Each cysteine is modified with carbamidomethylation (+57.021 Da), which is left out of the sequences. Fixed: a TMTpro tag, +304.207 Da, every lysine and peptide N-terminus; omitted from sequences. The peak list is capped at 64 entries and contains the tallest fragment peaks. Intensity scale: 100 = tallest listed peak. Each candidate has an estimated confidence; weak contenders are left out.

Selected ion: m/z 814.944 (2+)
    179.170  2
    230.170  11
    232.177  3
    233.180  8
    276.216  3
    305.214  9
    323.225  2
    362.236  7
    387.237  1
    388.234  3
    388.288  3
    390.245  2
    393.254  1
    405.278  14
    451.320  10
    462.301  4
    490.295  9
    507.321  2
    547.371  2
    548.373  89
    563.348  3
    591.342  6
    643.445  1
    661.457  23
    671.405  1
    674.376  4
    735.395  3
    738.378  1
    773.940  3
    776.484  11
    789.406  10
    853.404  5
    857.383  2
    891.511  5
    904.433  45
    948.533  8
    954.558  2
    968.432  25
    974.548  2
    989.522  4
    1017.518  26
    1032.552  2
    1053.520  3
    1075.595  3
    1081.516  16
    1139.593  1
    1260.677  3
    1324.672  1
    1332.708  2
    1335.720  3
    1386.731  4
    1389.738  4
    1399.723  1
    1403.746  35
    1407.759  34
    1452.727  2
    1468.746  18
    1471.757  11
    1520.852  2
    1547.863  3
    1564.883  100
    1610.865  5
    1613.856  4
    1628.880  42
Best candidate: GQTM[Oxidation]DDIPK
Estimated probability: 99%
Modified residues: oxidation on M4
Formula: C57[13C]14H119N13[15N]4O23S
Theoretical neutral mass: 1627.8737 Da
Matched intensity: 54%
Cleavages seen: 8 of 8
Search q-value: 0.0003
Order not shown by the fragments: none
Ion assignments:
    179.170  2 ?
    230.170  11 ?
    232.177  3 ?
    233.180  8 ?
    276.216  3 ?
    305.214  9 cleaved tag
    323.225  2 ?
    362.236  7 b1
    387.237  1 ?
    388.234  3 ?
    388.288  3 ?
    390.245  2 ?
    393.254  1 ?
    405.278  14 ?
    451.320  10 y1
    462.301  4 a2
    490.295  9 b2
    507.321  2 ?
    547.371  2 ?
    548.373  89 y2
    563.348  3 a3
    591.342  6 b3
    643.445  1 y3-H2O
    661.457  23 y3
    671.405  1 ?
    674.376  4 b4-CH4SO
    735.395  3 ?
    738.378  1 b4
    773.940  3 ?
    776.484  11 y4
    789.406  10 b5-CH4SO
    853.404  5 b5
    857.383  2 ?
    891.511  5 y5
    904.433  45 b6-CH4SO
    948.533  8 ?
    954.558  2 ?
    968.432  25 b6
    974.548  2 y6-CH4SO
    989.522  4 ?
    1017.518  26 b7-CH4SO
    1032.552  2 ?
    1053.520  3 a7
    1075.595  3 y7-CH4SO
    1081.516  16 b7
    1139.593  1 y7
    1260.677  3 ?
    1324.672  1 ?
    1332.708  2 ?
    1335.720  3 ?
    1386.731  4 ?
    1389.738  4 ?
    1399.723  1 ?
    1403.746  35 ?
    1407.759  34 ?
    1452.727  2 ?
    1468.746  18 ?
    1471.757  11 ?
    1520.852  2 ?
    1547.863  3 ?
    1564.883  100 ?
    1610.865  5 ?
    1613.856  4 ?
    1628.880  42 p

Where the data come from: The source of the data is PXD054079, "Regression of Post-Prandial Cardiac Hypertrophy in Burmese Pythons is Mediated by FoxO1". The sample is from Python bivittatus. Conditions of this sample: material: heart ventricle tissue; mixed: pooled feeding timepoints (TMT multiplex). Proteolytic enzyme: trypsin. The mass spectrometer was Q Exactive HF-X. Fragment peaks have been charge-reduced to 1+ wherever their charge could be determined.